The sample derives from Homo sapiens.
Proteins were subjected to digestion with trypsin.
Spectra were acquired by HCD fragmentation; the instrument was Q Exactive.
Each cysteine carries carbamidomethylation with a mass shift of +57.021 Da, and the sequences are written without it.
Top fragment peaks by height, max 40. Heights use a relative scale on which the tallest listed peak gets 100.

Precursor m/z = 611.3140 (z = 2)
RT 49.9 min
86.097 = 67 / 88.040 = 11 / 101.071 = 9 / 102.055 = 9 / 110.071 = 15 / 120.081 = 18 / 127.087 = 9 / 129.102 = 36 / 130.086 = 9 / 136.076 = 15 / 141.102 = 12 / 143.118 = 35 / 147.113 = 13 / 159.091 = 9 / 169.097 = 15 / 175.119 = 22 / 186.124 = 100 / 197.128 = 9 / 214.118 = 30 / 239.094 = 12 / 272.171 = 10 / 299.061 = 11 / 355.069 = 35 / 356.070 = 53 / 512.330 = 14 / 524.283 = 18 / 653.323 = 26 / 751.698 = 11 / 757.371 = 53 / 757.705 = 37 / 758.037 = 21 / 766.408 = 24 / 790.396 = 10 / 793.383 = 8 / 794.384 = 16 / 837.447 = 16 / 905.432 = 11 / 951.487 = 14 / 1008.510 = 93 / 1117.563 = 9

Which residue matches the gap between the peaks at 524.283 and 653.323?
A gap of 129.040 fits glutamate (E), residue mass 129.043.

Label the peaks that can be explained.
175.119 [y(1) +R]; 524.283 [y(4) +YVS]; 653.323 [y(5) +E]; 766.408 [y(6) +L]; 837.447 [y(7) +A]; 951.487 [y(8) +N]; 1008.510 [y(9) +G]; 214.118 [b(2) +NV]; 186.124 [a(2)]; 86.097 [imm. L/I]; 102.055 [imm. E]; 136.076 [imm. Y]

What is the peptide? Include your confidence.
NVGNALEYVSR
Match probability: 99%

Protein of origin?
Collagen alpha-3(VI) chain (COL6A3, P12111), residues 1311 to 1321.

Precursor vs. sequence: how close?
The theoretical value, m/z 611.3148, yields a relative error of -1.2 ppm.

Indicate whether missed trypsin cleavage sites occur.
It has none.